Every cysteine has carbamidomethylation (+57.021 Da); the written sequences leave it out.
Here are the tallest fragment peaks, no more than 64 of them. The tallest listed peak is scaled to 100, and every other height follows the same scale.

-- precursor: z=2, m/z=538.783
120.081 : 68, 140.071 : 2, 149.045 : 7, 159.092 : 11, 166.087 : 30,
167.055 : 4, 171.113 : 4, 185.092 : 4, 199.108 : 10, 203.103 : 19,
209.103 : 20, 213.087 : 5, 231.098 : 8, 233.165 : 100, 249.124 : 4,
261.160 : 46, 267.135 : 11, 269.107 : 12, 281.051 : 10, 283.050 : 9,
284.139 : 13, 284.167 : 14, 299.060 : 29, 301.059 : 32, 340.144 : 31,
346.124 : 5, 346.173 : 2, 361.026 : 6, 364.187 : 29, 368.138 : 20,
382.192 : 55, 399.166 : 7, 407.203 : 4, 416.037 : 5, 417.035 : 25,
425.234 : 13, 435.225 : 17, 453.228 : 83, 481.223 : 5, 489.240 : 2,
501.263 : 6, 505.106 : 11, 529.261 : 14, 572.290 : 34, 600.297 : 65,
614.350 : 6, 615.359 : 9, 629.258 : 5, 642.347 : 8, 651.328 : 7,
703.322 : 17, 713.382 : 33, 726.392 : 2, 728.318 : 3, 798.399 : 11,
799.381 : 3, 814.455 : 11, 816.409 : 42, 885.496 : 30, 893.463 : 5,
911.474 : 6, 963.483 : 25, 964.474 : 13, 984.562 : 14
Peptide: IFIMHAPTF (0.99)
Backbone bonds with an ion: 7 of 8
Precursor neutral mass: 1075.551 Da
Residues the ladder does not order: M4-H5
Fragment ions:
120.081: imm F
166.087: y1
171.113: int. PT-CO
199.108: int. PT
209.103: int. HA
233.165: a2
249.124: y2-H2O
261.160: b2
267.135: y2
269.107: int. MH
340.144: int. MHA
364.187: y3
382.192: int. IMH
407.203: int. HAPT
435.225: y4
453.228: int. IMHA
529.261: int. FIMH
614.350: a5
642.347: b5
703.322: y6
713.382: b6
798.399: y7-H2O
816.409: y7
963.483: y8

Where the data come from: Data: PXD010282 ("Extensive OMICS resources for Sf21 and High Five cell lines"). Species in the dataset: Spodoptera frugiperda and Trichoplusia ni. Conditions of this sample: strain: High Five; material: cells; extract: tryptic peptides, high pH reversed-phase prefractionated; method: MaxQuant Andromeda peak list, HCD FTMS. Cleaved with trypsin. These are deconvoluted peaks, so an ion of higher charge, the precursor included, can appear at its 1+ m/z.